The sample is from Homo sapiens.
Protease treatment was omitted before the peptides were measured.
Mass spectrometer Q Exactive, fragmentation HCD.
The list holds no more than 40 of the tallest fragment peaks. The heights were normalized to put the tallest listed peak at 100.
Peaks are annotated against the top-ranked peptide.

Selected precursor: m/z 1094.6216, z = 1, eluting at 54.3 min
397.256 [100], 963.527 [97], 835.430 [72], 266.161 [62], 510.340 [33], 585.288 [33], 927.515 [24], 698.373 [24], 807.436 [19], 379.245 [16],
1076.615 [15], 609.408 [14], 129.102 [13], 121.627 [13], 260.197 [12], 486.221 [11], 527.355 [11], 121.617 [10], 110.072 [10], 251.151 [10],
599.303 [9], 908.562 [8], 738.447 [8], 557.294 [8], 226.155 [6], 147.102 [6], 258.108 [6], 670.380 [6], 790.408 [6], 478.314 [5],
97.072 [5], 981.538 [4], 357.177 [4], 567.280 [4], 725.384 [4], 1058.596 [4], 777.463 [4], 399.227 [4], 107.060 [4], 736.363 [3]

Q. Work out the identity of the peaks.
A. 110.072 -> H immonium, 251.151 -> int(IH), 258.108 -> b3, 260.197 -> y2, 266.161 -> int(HK), 357.177 -> b4, 379.245 -> y3-H2O, 397.256 -> y3, 399.227 -> int(AVEV), 478.314 -> int(VIHK), 486.221 -> b5, 510.340 -> y4, 557.294 -> a6, 567.280 -> b6-H2O, 585.288 -> b6, 609.408 -> y5, 670.380 -> a7, 698.373 -> b7, 738.447 -> y6, 807.436 -> a8, 835.430 -> b8, 908.562 -> y8, 963.527 -> b9, 1076.615 -> precursor-H2O

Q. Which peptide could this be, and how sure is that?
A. GEAVEVIHKL
Estimated confidence: 99%
Other contenders: none found